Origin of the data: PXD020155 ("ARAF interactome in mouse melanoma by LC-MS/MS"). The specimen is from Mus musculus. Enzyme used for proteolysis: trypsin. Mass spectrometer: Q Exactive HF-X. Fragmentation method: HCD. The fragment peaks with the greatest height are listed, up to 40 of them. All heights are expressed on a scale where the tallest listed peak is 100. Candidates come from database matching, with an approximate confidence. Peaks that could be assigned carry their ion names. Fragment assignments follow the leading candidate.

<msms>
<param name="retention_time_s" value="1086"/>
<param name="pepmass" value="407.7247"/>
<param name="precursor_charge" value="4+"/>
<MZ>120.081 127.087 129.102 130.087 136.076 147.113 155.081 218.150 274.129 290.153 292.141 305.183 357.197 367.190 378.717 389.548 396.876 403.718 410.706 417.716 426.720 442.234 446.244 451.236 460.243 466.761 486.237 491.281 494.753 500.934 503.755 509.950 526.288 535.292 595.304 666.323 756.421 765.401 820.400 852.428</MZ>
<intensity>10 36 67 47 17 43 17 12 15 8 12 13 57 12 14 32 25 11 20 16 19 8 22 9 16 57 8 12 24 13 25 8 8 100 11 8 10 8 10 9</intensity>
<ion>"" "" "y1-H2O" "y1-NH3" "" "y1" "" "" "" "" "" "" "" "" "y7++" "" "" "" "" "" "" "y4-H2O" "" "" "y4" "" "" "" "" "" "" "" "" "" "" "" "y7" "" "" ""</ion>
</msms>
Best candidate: TSQVRAASAPAKESPK
P(correct): 0.60
Precursor neutral mass: 1626.870 Da